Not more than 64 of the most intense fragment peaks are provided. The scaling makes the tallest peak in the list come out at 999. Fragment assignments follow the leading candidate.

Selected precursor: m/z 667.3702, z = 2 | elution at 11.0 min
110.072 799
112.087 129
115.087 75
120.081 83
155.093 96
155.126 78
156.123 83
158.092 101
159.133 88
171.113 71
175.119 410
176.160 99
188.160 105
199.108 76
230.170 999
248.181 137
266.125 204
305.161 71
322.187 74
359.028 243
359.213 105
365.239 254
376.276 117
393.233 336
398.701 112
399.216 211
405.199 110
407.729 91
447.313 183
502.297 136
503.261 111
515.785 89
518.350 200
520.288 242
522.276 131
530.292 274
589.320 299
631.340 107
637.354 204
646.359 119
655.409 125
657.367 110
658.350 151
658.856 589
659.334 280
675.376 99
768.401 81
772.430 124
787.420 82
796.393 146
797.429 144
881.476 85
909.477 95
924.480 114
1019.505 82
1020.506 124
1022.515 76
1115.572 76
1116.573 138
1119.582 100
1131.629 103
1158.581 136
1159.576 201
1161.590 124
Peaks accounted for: 175.12 -> y1, 322.19 -> y2, 520.29 -> y4, 393.23 -> b1, 530.29 -> b2, 658.35 -> b3, 407.73 -> b4^2, 158.09 -> y1-NH3, 305.16 -> y2-NH3, 503.26 -> y4-NH3, 787.42 -> y6-NH3, 924.48 -> y7-NH3, 797.43 -> b4-NH3, 399.22 -> b4-NH3^2, 365.24 -> a1, 502.30 -> a2, 658.86 -> parent-NH3^2, 110.07 -> H immonium, 112.09 -> R-NH3 immonium, 120.08 -> F immonium, 230.17 -> intact tag
First choice: [TMT6plex]-YHQRPTFR [0.99]
Modifications: a TMT 6/10/11-plex tag on the N-terminus | Precursor mass error: +0.3 ppm | Backbone bonds with an ion: 6 of 7 | Species: Homo sapiens | Residues whose order the peaks leave open: P5-T6

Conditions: This one is from Homo sapiens. Experimental condition: run type: fraction series; material: cells; fraction: 5. Protease for the digest: trypsin. Setup: Q Exactive HF, HCD.